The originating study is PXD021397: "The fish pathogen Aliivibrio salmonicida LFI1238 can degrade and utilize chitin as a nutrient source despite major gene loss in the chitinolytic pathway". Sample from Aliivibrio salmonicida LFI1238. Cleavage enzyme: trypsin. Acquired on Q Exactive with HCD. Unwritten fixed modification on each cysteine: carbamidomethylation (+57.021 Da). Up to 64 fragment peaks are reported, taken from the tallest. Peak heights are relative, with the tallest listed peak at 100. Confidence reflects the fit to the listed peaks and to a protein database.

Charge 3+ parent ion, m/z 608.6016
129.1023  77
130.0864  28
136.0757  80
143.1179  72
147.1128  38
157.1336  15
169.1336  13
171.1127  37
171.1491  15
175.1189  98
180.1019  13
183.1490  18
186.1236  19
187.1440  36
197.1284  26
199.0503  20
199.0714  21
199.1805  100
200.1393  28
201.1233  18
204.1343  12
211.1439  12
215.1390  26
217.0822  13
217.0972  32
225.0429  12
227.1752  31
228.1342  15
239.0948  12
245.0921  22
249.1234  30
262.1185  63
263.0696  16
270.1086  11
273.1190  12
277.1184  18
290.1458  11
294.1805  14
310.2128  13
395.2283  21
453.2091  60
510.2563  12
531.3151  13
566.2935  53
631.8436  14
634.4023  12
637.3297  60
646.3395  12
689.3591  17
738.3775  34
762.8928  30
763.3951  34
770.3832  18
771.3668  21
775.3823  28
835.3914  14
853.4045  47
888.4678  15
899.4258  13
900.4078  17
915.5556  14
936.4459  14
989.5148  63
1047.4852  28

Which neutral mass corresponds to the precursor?
1822.783 Da, which is the difference m/z − 1.00728 multiplied by 3.

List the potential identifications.
#1 FNYGDNLM[Oxidation]DTAIYDR | 99%

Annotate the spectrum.
mz,ion
175.1189,y_1
136.0757,immonium Y
262.1185,b_2
453.2091,y_3
637.3297,y_5
566.2935,y_4
853.4045,y_7
738.3775,y_6
245.0921,b_2-NH3
835.3914,y_7-H2O
936.4459,y_8-CH4SO
273.1190,y_2-NH3
290.1458,y_2

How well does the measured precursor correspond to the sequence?
By calculation the m/z is 608.6017, which means an error of -0.1 ppm.